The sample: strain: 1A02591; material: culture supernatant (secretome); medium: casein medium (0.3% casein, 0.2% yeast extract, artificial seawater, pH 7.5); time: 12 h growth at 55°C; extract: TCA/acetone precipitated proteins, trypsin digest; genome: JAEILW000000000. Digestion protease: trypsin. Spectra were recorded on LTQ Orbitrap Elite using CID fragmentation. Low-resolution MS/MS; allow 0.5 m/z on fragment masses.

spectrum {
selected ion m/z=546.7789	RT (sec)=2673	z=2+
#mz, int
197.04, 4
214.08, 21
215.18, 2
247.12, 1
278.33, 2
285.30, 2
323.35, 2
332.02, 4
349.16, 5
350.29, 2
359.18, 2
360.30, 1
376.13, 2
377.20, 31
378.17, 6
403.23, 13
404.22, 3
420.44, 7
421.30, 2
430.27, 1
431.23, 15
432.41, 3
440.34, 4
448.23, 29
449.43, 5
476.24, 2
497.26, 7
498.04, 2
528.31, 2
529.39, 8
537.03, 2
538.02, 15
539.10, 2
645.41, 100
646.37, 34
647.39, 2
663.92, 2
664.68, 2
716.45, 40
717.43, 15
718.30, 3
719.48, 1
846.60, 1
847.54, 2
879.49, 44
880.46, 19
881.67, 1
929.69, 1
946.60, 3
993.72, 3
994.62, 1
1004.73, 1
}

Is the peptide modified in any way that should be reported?
Yes, report carbamidomethylation on C7.

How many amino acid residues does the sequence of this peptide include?
Residues: 9.

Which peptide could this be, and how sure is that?
VNYAPQC[Carbamidomethyl]LK
Reliability: confident
Other candidates: n/a

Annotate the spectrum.
y5: 645.41
y6: 716.45
y7: 879.49
y7^2: 440.34
y8^2: 497.26
b2: 214.08
b3: 377.20
b4: 448.23
b8: 946.60
y3-NH3: 403.23
b2-NH3: 197.04
b4-NH3: 431.23
a3: 349.16
prec-H2O^2: 538.02
b3 13C: 378.17
y3-NH3 13C: 404.22
b4-NH3 13C: 432.41
b4 13C: 449.43
y5 13C: 646.37
y6 13C: 717.43
y7 13C: 880.46

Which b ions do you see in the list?
b2, b3, b4 and b8.

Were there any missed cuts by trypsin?
No.